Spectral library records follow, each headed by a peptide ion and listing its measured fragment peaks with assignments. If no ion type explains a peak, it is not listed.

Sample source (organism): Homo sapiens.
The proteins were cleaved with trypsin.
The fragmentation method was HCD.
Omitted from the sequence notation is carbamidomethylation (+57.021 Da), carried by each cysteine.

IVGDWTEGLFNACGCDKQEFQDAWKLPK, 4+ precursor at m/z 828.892
231.10	10	int. TE
244.17	100	y2
262.12	23	int. FN
272.12	10	int. VGD
288.12	16	int. TEG
315.18	10	int. WK
357.25	37	y3
359.13	20	int. GDW
385.21	25	b4
428.26	9	int. WKL
460.18	17	int. GDWT
485.34	22	y4
671.42	15	y5
742.46	23	y6
857.49	28	y7
925.44	22	y15^2
925.95	30	y15^2 iso1
971.47	23	b9
985.55	23	y8
1005.46	50	y16^2
1040.98	48	y17^2
1089.49	9	y18-NH3^2
1089.99	16	y18-NH3^2 iso1
1098.01	45	y18^2
1098.51	73	y18^2 iso1
1132.61	31	y9
1171.54	59	y19^2
1248.08	9	y21-NH3^2
1256.61	43	y21^2
1261.65	16	y10
1321.12	18	y22^2
1321.62	40	y22^2 iso1
1363.12	9	y23-NH3^2
1371.63	20	y23^2
1372.13	45	y23^2 iso1
1389.71	15	y11
1517.79	9	y12
Est. probability: 99%

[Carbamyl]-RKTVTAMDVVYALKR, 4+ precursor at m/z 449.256
136.08	34	Y immonium
175.12	31	y1
306.68	9	b5-NH3^2
311.18	9	b2-NH3
318.11	24	int. AMD
325.70	13	y5^2
346.14	11	int. MDV
375.23	24	y6^2
411.25	12	b3-H2O
412.23	16	b3-NH3
416.30	17	y3
424.77	12	y7^2
429.26	25	b3
482.28	20	y8^2
487.33	34	y4
500.33	22	a4
528.33	29	b4
547.80	20	y9^2
583.33	9	y10^2
611.36	20	b5-H2O
629.37	14	b5
650.40	100	y5
672.42	13	a6
700.41	16	b6
749.47	58	y6
848.53	19	y7
963.56	33	y8
Est. probability: 99%